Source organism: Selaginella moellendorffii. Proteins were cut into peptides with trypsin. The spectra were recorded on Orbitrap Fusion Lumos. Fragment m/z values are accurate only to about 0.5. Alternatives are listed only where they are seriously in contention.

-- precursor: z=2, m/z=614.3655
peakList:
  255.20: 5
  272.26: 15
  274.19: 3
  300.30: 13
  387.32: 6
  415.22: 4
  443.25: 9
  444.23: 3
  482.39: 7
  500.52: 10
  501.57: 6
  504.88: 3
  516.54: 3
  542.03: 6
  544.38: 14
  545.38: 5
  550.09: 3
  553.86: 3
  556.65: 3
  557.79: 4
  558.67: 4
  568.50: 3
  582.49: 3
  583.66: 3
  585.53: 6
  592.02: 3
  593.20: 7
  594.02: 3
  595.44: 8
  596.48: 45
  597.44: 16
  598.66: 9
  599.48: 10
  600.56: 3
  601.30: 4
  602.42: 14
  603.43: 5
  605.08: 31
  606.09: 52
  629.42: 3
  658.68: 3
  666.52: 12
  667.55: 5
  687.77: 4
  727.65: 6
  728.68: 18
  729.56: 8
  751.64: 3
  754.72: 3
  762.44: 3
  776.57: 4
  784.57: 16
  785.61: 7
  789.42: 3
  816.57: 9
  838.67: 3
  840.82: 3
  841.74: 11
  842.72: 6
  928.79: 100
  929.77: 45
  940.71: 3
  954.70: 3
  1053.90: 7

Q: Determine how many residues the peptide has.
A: 10 residues.

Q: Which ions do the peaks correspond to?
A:
| m/z | ion |
|---|---|
| 272.26 | a2 |
| 300.30 | b2 |
| 387.32 | b3 |
| 482.39 | b4-H2O |
| 500.52 | b4 |
| 501.57 | y4 |
| 605.08 | p-H2O^2+ |
| 727.65 | b6 |
| 728.68 | y6 |
| 729.56 | y6 13C |
| 841.74 | y7 |
| 842.72 | y7 13C |
| 928.79 | y8 |
| 929.77 | y8 13C |
| 954.70 | b8 |
| 1053.90 | b9 |

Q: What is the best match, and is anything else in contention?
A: WISLINNLVR - 98%

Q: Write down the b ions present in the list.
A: b2, b3, b4, b6, b8 and b9.

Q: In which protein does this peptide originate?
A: BURP domain-containing protein (SELMODRAFT_440226, D8R9B6), residues 48 to 57 (shared; other genes: 1).

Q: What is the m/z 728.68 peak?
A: Peak m/z 728.68 -> y6: the last 6 residues (INNLVR), charge 1+.

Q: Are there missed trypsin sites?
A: Zero.